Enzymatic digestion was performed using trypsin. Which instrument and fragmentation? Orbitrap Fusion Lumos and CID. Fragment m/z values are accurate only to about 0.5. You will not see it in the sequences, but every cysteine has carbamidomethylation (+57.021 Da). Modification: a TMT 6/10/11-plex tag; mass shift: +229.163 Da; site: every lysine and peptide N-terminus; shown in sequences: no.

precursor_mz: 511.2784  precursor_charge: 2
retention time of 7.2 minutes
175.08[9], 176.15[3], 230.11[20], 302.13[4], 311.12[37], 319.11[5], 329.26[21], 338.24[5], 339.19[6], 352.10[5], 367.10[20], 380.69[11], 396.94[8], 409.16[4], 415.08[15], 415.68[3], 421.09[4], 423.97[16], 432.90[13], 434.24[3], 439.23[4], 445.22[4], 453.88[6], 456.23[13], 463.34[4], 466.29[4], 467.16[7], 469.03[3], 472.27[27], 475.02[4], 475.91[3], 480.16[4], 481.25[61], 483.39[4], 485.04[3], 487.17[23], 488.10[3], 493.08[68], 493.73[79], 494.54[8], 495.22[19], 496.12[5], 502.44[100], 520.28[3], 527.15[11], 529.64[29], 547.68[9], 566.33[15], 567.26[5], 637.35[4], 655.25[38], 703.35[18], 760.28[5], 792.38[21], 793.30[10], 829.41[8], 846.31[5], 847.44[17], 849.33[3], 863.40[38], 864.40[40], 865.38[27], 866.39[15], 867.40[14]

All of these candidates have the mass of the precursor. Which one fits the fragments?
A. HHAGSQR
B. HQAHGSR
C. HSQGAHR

Answer: B (HQAHGSR).

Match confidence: secure, 99%
Labelled peaks: {"y1": 175.08, "y3-NH3": 302.13, "y3": 319.11, "a1": 339.19, "b1": 367.10, "b5++": 380.69, "y4-NH3": 439.23, "y4": 456.23, "a2": 467.16, "b2": 495.22, "b2 iso1": 496.12, "p-H2O++": 502.44, "y5": 527.15, "b3": 566.33, "b3 iso1": 567.26, "y6-H2O": 637.35, "y6": 655.25, "b4": 703.35, "b5": 760.28, "b6-H2O": 829.41, "b6": 847.44}